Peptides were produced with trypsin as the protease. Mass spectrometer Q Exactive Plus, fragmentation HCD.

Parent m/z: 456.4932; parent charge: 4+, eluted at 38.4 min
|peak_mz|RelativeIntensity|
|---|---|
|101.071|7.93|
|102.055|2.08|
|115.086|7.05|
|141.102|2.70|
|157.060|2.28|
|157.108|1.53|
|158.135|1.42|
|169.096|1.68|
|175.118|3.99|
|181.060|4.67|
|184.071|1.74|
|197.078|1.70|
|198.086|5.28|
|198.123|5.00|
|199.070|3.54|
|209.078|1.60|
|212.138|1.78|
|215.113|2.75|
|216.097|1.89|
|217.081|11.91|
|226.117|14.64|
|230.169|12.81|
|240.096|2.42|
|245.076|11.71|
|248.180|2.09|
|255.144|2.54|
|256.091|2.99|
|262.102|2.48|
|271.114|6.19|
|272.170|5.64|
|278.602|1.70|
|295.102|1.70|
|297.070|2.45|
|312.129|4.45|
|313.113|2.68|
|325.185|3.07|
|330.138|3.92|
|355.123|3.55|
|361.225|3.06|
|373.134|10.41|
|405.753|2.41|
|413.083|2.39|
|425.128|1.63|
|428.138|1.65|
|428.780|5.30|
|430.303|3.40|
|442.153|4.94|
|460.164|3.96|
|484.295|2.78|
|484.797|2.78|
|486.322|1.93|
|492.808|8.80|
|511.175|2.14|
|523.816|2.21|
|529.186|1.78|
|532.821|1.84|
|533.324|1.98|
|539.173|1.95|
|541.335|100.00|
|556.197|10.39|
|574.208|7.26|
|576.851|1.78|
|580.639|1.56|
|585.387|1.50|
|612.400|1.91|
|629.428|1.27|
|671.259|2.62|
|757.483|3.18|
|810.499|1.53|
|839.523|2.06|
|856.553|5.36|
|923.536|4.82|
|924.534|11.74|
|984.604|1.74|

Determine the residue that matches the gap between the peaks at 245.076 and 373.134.
Delta = 128.058; match: glutamine (Q) (residue mass 128.059).

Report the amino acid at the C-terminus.
Arginine, symbol R.

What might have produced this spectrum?
DEQSNPAPQVQK[TMT6plex]PR
Estimated probability: 0.99

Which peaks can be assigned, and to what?
- imm. Q, 101.071
- imm. E, 102.055
- internal-PA-CO, 141.102
- y1-H2O, 157.108
- internal-PA, 169.096
- y1, 175.118
- internal-QS-H2O, 198.086
- internal-PQ-CO, 198.123
- internal-QS, 216.097
- a2, 217.081
- internal-PQ, 226.117
- intact tag, 230.169
- b2, 245.076
- y2-NH3, 255.144
- y2, 272.170
- internal-QSN-H2O, 312.129
- internal-PQV, 325.185
- internal-QSN, 330.138
- b3-H2O, 355.123
- y7+++, 361.225
- b3, 373.134
- y5++, 428.780
- b4-H2O, 442.153
- b4, 460.164
- y6-NH3++, 484.295
- y6-NH3++ M+1, 484.797
- internal-QK[TMT6plex], 486.322
- y6++, 492.808
- y7-NH3++, 532.821
- y7-NH3++ M+1, 533.324
- y7++, 541.335
- b5-H2O, 556.197
- b5, 574.208
- y8++, 576.851
- internal-VQK[TMT6plex], 585.387
- y3-NH3, 612.400
- y3, 629.428
- b6, 671.259
- y4, 757.483
- internal-PQVQK[TMT6plex], 810.499
- y5-NH3, 839.523
- y5, 856.553
- y6, 984.604

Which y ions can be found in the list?
y1, y2, y3, y4, y5, y6, y7 and y8.

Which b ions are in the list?
b2, b3, b4, b5 and b6.

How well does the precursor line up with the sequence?
The calculated m/z is 456.4957, so the error is -5.4 ppm.

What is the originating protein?
Phosphatidylinositol 4,5-bisphosphate 3-kinase catalytic subunit delta isoform (Pik3cd, O35904), residues 287 to 300; it is shared, with other genes numbering 1.